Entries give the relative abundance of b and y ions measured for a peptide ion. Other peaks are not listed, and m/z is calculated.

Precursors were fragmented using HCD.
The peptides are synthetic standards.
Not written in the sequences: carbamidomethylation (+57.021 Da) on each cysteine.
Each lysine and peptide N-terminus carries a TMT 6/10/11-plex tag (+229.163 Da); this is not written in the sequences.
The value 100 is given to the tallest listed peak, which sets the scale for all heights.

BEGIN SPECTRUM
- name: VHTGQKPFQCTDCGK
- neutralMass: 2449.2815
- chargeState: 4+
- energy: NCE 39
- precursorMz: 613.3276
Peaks
188.64,1 <y(1)²⁺> | 233.65,10 <b(2)²⁺> | 284.18,9 <b(3)²⁺> | 297.17,12 <y(3)²⁺> | 312.69,9 <b(4)²⁺> |
329.24,31 <b(1)> | 370.57,43 <b(6)³⁺> | 376.28,31 <y(1)> | 376.72,14 <b(5)²⁺> | 402.92,7 <b(7)³⁺> |
433.30,94 <y(2)> | 451.94,13 <b(8)³⁺> | 466.30,31 <b(2)> | 494.63,12 <b(9)³⁺> | 547.97,1 <b(10)³⁺> |
555.35,100 <b(6)²⁺> | 567.35,5 <b(3)> | 593.33,66 <y(3)> | 603.87,3 <b(7)²⁺> | 619.99,1 <b(12)³⁺> |
624.37,6 <b(4)> | 677.41,13 <b(8)²⁺> | 708.35,31 <y(4)> | 741.44,13 <b(9)²⁺> | 752.43,6 <b(5)> |
809.40,17 <y(5)> | 849.94,1 <y(10)²⁺> | 929.49,2 <b(12)²⁺> | 969.43,8 <y(6)> | 1341.61,1 <y(9)>
END SPECTRUM

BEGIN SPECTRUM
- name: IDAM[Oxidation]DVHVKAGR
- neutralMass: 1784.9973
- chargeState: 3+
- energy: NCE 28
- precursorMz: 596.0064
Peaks
175.12,22 <y(1)> | 232.14,3 <y(2)> | 303.18,5 <y(3)> | 330.72,2 <y(4)²⁺> | 343.25,10 <b(1)> |
380.26,4 <y(5)²⁺> | 448.79,12 <y(6)²⁺> | 458.28,26 <b(2)> | 498.32,100 <y(7)²⁺> | 514.26,2 <b(7)²⁺> |
529.32,8 <b(3)> | 555.83,9 <y(8)²⁺> | 660.44,9 <y(4)> | 664.87,3 <y(10)²⁺> | 676.35,1 <b(4)> |
722.38,2 <y(11)²⁺> | 759.50,10 <y(5)> | 791.38,14 <b(5)> | 806.45,6 <b(11)²⁺> | 890.45,4 <b(6)> |
896.56,8 <y(6)> | 995.63,2 <y(7)> | 1027.51,1 <b(7)>
END SPECTRUM

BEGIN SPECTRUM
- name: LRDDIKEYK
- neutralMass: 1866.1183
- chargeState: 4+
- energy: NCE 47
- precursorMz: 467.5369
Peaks
250.18,23 <b(2)²⁺> | 307.69,40 <b(3)²⁺> | 343.25,31 <b(1)> | 365.21,96 <b(4)²⁺> | 376.28,100 <y(1)> |
400.59,4 <b(6)³⁺> | 421.75,5 <b(5)²⁺> | 443.60,6 <b(7)³⁺> | 499.36,4 <b(2)> | 513.32,15 <y(4)²⁺> |
539.34,52 <y(2)> | 569.87,9 <y(5)²⁺> | 614.38,7 <b(3)> | 668.38,33 <y(3)> | 684.89,3 <y(7)²⁺> |
729.41,24 <b(4)> | 842.49,12 <b(5)>
END SPECTRUM

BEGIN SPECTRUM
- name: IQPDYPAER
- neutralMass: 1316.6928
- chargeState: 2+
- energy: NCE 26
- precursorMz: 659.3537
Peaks
175.12,21 <y(1)> | 343.25,23 <b(1)> | 471.31,26 <b(2)> | 472.25,6 <y(4)> | 635.31,100 <y(5)> |
683.39,92 <b(4)> | 750.34,1 <y(6)> | 846.46,14 <b(5)> | 847.39,19 <y(7)> | 975.45,15 <y(8)> |
1014.55,4 <b(7)> | 1143.59,12 <b(8)>
END SPECTRUM

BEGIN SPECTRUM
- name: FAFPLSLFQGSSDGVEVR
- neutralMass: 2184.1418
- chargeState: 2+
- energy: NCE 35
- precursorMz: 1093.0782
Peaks
175.12,23 <y(1)> | 274.19,35 <y(2)> | 377.24,49 <b(1)> | 403.23,3 <y(3)> | 448.28,86 <b(2)> |
559.32,100 <y(5)> | 595.34,84 <b(3)> | 674.35,4 <y(6)> | 692.40,5 <b(4)> | 761.38,3 <y(7)> |
795.91,2 <y(15)²⁺> | 805.48,14 <b(5)> | 848.41,3 <y(8)> | 892.51,14 <b(6)> | 905.43,13 <y(9)> |
1005.60,12 <b(7)> | 1033.49,8 <y(10)> | 1152.67,8 <b(8)> | 1180.56,16 <y(11)> | 1280.72,6 <b(9)> |
1293.64,8 <y(12)> | 1337.75,3 <b(10)> | 1380.68,15 <y(13)> | 1424.78,1 <b(11)> | 1493.76,7 <y(14)> |
1590.81,57 <y(15)> | 1626.84,11 <b(13)> | 1683.86,1 <b(14)> | 1737.88,10 <y(16)> | 1808.92,9 <y(17)> |
1911.97,2 <b(16)>
END SPECTRUM

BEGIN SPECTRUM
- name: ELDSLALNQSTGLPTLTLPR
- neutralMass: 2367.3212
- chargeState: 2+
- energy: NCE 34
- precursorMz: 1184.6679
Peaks
175.12,6 <y(1)> | 272.17,27 <y(2)> | 359.21,34 <b(1)> | 385.26,12 <y(3)> | 472.30,18 <b(2)> |
486.30,12 <y(4)> | 587.32,100 <b(3)> | 599.39,7 <y(5)> | 674.36,30 <b(4)> | 700.44,3 <y(6)> |
787.44,42 <b(5)> | 797.49,51 <y(7)> | 858.48,55 <b(6)> | 910.57,6 <y(8)> | 967.59,16 <y(9)> |
971.56,35 <b(7)> | 1068.64,9 <y(10)> | 1085.60,15 <b(8)> | 1155.67,21 <y(11)> | 1213.66,13 <b(9)> |
1283.73,15 <y(12)> | 1300.69,7 <b(10)> | 1397.77,34 <y(13)> | 1401.74,3 <b(11)> | 1458.76,7 <b(12)> |
1510.86,17 <y(14)> | 1571.85,17 <b(13)> | 1581.90,21 <y(15)> | 1694.98,3 <y(16)> | 1782.01,13 <y(17)> |
1897.04,3 <y(18)>
END SPECTRUM

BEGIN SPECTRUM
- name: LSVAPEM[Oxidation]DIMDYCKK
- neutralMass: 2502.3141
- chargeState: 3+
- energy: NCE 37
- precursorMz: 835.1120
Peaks
343.25,38 <b(1)> | 367.27,4 <y(2)²⁺> | 376.28,31 <y(1)> | 430.29,47 <b(2)> | 447.29,5 <y(3)²⁺> |
528.82,86 <y(4)²⁺> | 529.35,57 <b(3)> | 586.33,13 <y(5)²⁺> | 600.39,100 <b(4)> | 651.85,10 <y(6)²⁺> |
697.44,2 <b(5)> | 708.39,43 <y(7)²⁺> | 733.53,8 <y(2)> | 765.91,9 <y(8)²⁺> | 826.49,14 <b(6)> |
839.42,3 <y(9)²⁺> | 893.56,12 <y(3)> | 952.47,8 <y(11)²⁺> | 987.99,4 <y(12)²⁺> | 1056.63,17 <y(4)> |
1064.53,2 <b(14)²⁺> | 1088.55,8 <b(8)> | 1171.65,19 <y(5)> | 1201.63,1 <b(9)> | 1302.70,15 <y(6)> |
1415.78,3 <y(7)> | 1447.70,2 <b(11)> | 1530.81,4 <y(8)> | 1610.76,1 <b(12)>
END SPECTRUM